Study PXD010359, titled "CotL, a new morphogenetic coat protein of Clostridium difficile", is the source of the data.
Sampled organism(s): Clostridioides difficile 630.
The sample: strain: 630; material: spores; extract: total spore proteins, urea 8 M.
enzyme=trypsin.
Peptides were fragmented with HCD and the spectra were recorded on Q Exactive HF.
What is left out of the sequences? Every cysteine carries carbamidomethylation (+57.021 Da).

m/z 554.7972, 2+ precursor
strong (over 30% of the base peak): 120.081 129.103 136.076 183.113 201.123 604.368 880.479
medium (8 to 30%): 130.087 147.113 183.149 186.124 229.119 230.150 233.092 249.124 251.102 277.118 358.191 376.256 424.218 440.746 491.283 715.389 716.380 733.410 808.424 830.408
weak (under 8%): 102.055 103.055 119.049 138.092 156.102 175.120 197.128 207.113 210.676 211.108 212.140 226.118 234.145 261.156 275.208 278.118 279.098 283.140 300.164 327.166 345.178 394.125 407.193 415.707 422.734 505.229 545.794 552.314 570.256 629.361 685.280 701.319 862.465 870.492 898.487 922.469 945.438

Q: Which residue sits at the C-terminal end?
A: It is lysine (K).

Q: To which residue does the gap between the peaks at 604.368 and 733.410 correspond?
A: The gap equals 129.042 and corresponds to glutamate (E), which has a residue mass of 129.043.

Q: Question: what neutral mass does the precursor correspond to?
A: Subtract 1.00728 from the m/z and multiply the result by 2: 1107.580 Da.

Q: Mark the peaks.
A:
120.081 → F immonium
129.103 → y1-H2O
201.123 → a2
880.479 → y7
604.368 → y5
277.118 → internal-FE
733.410 → y6
491.283 → y4
376.256 → y3
147.113 → y1
229.119 → b2
249.124 → internal-FE-CO
130.087 → y1-NH3
230.150 → internal-TK
440.746 → y7^2+
716.380 → y6-NH3
211.108 → b2-H2O
275.208 → y2
102.055 → a1
505.229 → b4
545.794 → precursor-H2O^2+
327.166 → internal-DTK-H2O
212.140 → internal-TK-H2O
345.178 → internal-DTK
862.465 → y7-H2O

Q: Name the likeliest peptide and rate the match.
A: EVFEIDTKK
P(correct): 0.99

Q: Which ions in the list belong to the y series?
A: y1, y2, y3, y4, y5, y6 and y7.